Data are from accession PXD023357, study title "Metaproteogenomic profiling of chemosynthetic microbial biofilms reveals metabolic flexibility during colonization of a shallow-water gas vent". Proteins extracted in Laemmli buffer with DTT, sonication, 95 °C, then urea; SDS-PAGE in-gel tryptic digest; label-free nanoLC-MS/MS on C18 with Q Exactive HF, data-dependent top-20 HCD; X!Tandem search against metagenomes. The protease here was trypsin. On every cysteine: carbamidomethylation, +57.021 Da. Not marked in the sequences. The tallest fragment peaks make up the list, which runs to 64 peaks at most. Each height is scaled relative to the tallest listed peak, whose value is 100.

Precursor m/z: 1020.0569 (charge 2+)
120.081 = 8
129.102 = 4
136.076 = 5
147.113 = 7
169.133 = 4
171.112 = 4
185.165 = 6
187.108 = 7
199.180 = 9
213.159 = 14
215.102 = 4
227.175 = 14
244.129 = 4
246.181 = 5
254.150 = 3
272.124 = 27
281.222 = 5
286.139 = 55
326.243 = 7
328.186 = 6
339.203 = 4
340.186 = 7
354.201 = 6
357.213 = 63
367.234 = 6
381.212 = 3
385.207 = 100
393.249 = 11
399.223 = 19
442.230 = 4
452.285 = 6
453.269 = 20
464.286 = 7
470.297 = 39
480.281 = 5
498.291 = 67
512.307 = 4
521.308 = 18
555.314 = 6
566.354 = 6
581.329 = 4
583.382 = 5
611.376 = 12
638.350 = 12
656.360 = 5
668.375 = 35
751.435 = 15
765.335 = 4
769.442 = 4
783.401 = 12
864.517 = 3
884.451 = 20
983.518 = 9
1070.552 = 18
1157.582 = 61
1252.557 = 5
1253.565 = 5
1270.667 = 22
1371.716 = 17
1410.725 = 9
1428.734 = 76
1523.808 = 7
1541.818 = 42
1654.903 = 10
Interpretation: unassigned